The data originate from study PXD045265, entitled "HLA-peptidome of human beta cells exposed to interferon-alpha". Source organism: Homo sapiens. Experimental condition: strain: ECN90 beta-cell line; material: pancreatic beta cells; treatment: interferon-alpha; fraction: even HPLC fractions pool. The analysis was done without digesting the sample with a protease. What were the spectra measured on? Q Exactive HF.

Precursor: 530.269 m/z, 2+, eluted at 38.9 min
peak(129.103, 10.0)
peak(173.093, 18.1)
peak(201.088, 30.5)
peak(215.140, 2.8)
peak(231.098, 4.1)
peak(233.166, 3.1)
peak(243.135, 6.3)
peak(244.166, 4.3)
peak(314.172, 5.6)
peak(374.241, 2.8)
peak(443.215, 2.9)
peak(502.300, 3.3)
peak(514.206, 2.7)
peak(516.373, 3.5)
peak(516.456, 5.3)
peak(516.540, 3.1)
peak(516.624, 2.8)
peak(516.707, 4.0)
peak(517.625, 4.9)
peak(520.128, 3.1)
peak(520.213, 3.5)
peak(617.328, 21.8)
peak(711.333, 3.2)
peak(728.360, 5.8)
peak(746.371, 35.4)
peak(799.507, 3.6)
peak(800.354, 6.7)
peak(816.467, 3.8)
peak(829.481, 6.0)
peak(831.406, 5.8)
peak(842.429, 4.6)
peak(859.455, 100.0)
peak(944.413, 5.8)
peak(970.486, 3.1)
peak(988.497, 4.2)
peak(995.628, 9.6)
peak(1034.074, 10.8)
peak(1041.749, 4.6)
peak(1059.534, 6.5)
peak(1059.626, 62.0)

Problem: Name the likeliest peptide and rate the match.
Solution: AELEDQNKL
Reliability: confident, 99%

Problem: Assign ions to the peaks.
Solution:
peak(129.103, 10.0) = ?
peak(173.093, 18.1) = a2+
peak(201.088, 30.5) = b2+
peak(215.140, 2.8) = int EL-CO
peak(231.098, 4.1) = ?
peak(233.166, 3.1) = ?
peak(243.135, 6.3) = int EL
peak(244.166, 4.3) = ?
peak(314.172, 5.6) = b3+
peak(374.241, 2.8) = y3+
peak(443.215, 2.9) = b4+
peak(502.300, 3.3) = y4+
peak(514.206, 2.7) = ?
peak(516.373, 3.5) = ?
peak(516.456, 5.3) = ?
peak(516.540, 3.1) = ?
peak(516.624, 2.8) = ?
peak(516.707, 4.0) = ?
peak(517.625, 4.9) = ?
peak(520.128, 3.1) = ?
peak(520.213, 3.5) = ?
peak(617.328, 21.8) = y5+
peak(711.333, 3.2) = ?
peak(728.360, 5.8) = y6-H2O+
peak(746.371, 35.4) = y6+
peak(799.507, 3.6) = ?
peak(800.354, 6.7) = ?
peak(816.467, 3.8) = ?
peak(829.481, 6.0) = ?
peak(831.406, 5.8) = ?
peak(842.429, 4.6) = y7-NH3+
peak(859.455, 100.0) = y7+
peak(944.413, 5.8) = ?
peak(970.486, 3.1) = y8-H2O+
peak(988.497, 4.2) = y8+
peak(995.628, 9.6) = ?
peak(1034.074, 10.8) = ?
peak(1041.749, 4.6) = ?
peak(1059.534, 6.5) = p+
peak(1059.626, 62.0) = ?

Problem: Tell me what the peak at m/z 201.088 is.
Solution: You are looking at b2+ at m/z 201.088, which corresponds to the first 2 residues (AE), charge 1+.

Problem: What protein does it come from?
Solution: Microtubule cross-linking factor 2 (MTCL2, O94964), residues 531 to 539.

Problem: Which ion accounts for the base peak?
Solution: The signal at m/z 859.455 is annotated y7+: the last 7 residues (LEDQNKL), charge 1+.

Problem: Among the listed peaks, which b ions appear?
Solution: b2, b3 and b4.